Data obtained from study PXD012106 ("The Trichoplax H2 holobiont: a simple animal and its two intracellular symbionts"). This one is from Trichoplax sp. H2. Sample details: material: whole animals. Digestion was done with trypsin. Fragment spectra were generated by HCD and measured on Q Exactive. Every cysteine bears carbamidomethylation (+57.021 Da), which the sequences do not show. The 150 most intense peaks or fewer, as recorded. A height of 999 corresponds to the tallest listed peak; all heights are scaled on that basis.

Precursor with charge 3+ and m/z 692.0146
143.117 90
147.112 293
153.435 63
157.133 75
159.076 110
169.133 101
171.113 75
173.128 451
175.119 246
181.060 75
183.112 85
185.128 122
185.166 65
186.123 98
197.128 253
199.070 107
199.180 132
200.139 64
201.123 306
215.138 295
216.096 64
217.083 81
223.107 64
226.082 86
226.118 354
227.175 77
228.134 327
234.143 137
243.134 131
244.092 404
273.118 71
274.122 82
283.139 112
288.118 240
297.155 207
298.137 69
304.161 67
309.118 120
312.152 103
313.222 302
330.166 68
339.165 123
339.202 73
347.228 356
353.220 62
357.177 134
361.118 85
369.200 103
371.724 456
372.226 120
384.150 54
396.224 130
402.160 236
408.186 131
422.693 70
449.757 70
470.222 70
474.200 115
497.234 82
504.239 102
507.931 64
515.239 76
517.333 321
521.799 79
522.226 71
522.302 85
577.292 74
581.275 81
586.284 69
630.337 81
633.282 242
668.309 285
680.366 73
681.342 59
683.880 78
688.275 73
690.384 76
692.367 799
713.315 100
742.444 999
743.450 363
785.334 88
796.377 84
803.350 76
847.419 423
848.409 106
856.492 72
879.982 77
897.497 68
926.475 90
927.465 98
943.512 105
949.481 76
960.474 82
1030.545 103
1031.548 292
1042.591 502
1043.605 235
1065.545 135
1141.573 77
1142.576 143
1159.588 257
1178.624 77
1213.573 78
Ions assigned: y1+ at 147.11; y2+ at 234.14; y3+ at 347.23; y5+ at 517.33; y7+ at 742.44; y7++ at 371.72; y8+ at 856.49; y9+ at 943.51; y10+ at 1030.55; y11+ at 1159.59; b2+ at 159.08; b3+ at 273.12; b4+ at 402.16; b5+ at 515.24; y11-H2O+ at 1141.57; y11-NH3+ at 1142.58; y18-H2O++ at 949.48; b4-H2O+ at 384.15; b5-H2O+ at 497.23; b7-H2O+ at 713.32; b8-NH3+ at 785.33; PQG internal at 283.14; SEA internal at 288.12; ELS-H2O internal at 312.15; ELS internal at 330.17; NEL-H2O internal at 339.17; NEL internal at 357.18; PQGI internal at 396.22; y7++ isotope at 372.23; y7+ isotope at 743.45
Candidates, best first:
1. SANELSEAIESSNPQGILSK	very high, 99%
Mods: none; Calculated monoisotopic mass: 2073.0226 Da; Precursor mass error: -0.3 ppm; Matched intensity: 34%; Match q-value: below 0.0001; Protein match: Vinculin (TRIADDRAFT_52110, B3RLT1); Residues: 497-516